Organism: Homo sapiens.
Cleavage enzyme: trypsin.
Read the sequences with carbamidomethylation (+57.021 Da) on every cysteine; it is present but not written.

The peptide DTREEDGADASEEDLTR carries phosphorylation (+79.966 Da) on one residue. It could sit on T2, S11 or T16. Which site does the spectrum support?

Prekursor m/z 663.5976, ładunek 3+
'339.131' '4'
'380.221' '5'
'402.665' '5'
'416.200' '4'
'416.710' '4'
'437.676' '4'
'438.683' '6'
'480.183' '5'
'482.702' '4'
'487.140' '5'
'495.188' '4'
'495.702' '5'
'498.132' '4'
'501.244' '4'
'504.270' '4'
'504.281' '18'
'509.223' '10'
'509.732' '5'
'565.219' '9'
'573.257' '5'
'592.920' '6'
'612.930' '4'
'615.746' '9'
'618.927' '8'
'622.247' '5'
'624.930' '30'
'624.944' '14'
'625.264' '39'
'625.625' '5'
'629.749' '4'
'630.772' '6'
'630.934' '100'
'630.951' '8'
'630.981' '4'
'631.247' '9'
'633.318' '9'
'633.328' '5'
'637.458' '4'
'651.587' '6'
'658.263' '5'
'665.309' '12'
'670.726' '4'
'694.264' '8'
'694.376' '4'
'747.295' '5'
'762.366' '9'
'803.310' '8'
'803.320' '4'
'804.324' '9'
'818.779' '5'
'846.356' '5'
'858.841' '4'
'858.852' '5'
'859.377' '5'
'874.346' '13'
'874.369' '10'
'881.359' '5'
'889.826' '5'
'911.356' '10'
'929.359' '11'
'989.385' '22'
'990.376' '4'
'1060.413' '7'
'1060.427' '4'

The modification sits at S11, so the peptide is DTREEDGADAS[Phospho]EEDLTR. Compatible with y(4) at 504.281, y(5) at 633.318 and y(6) at 762.366: S11. Not compatible: T16. Putting the modification on S11 matches b(8) at 874.346, y(7) at 929.359 and b(9) at 989.385; putting it on T2 does not.

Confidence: 0.99
Assigned peaks:
416.200: y(7)-H3PO4^2
437.676: b(8)^2
495.188: b(9)^2
504.281: y(4)
509.223: y(9)-H3PO4^2
565.219: b(11)-H3PO4^2
573.257: y(11)-H3PO4^2
622.247: y(11)^2
629.749: b(12)-H3PO4^2
630.772: y(12)-H3PO4^2
630.934: prec-H3PO4^3
633.318: y(5)
694.264: b(13)-H3PO4^2
762.366: y(6)
803.320: b(7)
846.356: a(8)
858.841: b(16)-H3PO4^2
874.346: b(8)
911.356: y(7)-H2O
929.359: y(7)
989.385: b(9)
1060.413: b(10)